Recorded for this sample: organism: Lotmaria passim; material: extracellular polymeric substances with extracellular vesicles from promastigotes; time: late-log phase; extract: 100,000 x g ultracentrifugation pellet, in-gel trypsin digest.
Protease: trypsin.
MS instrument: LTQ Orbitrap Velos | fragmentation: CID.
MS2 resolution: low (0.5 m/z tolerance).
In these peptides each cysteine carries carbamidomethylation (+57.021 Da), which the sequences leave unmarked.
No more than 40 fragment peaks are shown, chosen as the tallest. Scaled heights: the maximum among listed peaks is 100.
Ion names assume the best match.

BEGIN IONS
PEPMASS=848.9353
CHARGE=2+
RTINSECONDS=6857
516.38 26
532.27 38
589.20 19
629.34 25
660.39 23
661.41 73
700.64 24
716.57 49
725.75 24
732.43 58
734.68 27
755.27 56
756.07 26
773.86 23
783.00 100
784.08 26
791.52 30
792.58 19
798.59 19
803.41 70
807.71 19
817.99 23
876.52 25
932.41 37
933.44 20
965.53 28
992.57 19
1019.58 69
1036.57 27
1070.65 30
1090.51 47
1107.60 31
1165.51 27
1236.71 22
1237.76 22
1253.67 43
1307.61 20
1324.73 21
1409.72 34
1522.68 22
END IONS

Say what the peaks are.
ion	m/z
y4	532.27
y5 +E	661.41
y6 +A	732.43
y7 +A	803.41
y8 +E	932.41
y9 +S	1019.58
y10 +A	1090.51
y11 +Y	1253.67
y12 +A	1324.73
b10	965.53
b11 +A	1036.57
b12 +E	1165.51
b14 +MI	1409.72
y11-NH3	1236.71
y12-NH3	1307.61
b6-H2O	589.20
b7-H2O	660.39
b9-H2O	876.52
b15 or y14	1522.68
y8+i	933.44

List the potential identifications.
SSVVAYASEAAEMILR, secure, 99%

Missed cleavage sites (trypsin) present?
Zero missed sites.

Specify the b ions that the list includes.
b10, b11, b12 and b14.

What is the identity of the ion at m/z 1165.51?
m/z 1165.51 represents b12, namely the first 12 residues (SSVVAYASEAAE), charge 1+.